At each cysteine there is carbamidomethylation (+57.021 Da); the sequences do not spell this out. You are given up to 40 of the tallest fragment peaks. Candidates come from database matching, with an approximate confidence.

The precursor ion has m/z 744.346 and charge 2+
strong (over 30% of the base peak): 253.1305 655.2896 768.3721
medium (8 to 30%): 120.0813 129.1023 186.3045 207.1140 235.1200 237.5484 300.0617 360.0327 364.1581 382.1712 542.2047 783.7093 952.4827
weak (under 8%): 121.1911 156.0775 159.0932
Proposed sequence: GDSFEALILCEPH
Est. probability: 99%
Next best: nothing close
Formula: C65H98N16O22S; Theoretical neutral mass: 1486.6762 Da; Matched intensity: 66%; Cleavages seen: 6 of 12; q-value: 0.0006; Protein's organism: Trichoplusia ni; Residues whose order the peaks leave open: G1-L7
Peak labels:
156.0775  y1
253.1305  y2
382.1712  y3
542.2047  y4
655.2896  y5
768.3721  y6
235.1200  y2-H2O
120.0813  immonium F

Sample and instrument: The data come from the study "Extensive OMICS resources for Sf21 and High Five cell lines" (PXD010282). Species listed for the study: Spodoptera frugiperda and Trichoplusia ni. Recorded for this sample: strain: High Five; material: cells; extract: tryptic peptides, high pH reversed-phase prefractionated; method: MaxQuant Andromeda peak list, HCD FTMS. Protein cleavage by trypsin. The software merged each recognised isotope cluster into one peak at charge 1.